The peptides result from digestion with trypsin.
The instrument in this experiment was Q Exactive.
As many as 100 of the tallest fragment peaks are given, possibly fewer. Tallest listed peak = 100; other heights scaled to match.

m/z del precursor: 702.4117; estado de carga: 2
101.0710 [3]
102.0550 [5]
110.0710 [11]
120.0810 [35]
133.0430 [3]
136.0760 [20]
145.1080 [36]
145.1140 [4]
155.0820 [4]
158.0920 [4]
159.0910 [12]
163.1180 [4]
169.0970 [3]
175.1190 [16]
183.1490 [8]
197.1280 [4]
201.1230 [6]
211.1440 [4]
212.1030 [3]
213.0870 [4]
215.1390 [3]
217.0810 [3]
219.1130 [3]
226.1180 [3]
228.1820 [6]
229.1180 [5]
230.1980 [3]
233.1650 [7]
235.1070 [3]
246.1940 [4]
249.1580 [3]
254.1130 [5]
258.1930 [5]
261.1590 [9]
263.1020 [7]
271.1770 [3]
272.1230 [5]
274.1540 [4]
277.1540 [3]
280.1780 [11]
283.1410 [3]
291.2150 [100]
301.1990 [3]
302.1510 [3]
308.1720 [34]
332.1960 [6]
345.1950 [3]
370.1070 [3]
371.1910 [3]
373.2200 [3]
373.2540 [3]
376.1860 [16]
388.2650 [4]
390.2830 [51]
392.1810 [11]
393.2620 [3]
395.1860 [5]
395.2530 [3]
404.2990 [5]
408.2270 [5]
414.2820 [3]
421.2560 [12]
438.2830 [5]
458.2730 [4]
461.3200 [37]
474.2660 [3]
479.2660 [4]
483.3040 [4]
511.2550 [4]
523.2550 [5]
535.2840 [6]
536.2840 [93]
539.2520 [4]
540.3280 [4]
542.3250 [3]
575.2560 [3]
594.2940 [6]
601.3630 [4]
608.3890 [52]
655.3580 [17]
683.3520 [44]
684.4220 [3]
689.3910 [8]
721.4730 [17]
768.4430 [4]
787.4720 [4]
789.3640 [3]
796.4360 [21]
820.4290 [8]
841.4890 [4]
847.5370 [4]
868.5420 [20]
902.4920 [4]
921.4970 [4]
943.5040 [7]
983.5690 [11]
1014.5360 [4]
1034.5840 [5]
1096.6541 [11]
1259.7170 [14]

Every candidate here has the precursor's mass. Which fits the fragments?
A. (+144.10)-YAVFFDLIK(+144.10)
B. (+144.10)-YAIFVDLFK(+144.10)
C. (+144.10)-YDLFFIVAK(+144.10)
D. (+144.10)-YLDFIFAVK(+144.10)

Option D: (+144.10)-YLDFIFAVK(+144.10).

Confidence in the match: secure
Explained peaks: y(1) (291.2150), b(3) (536.2840), y(4) (608.3890), y(2) (390.2830), b(4) (683.3520), y(3) (461.3200), tag ion (145.1080), Imm-F (120.0810), b(1) (308.1720), b(5) (796.4360), Imm-Y (136.0760), y(6) (868.5420), y(5) (721.4730), a(4) (655.3580), internal LDF (376.1860), b(2) (421.2560), a(1) (280.1780), y(7) (983.5690), y(8) (1096.6541), internal FI (261.1590), internal DF (263.1020), b(6) (943.5040), internal FI-CO (233.1650), internal LD-CO (201.1230), internal IFA (332.1960), internal DFIF (523.2550), internal LD (229.1180), internal FIF (408.2270), internal FIFA (479.2660), b(7) (1014.5360), a(5) (768.4430), internal DF-CO (235.1070), y(2)-NH3 (373.2540), internal FA (219.1130), a(2) (393.2620)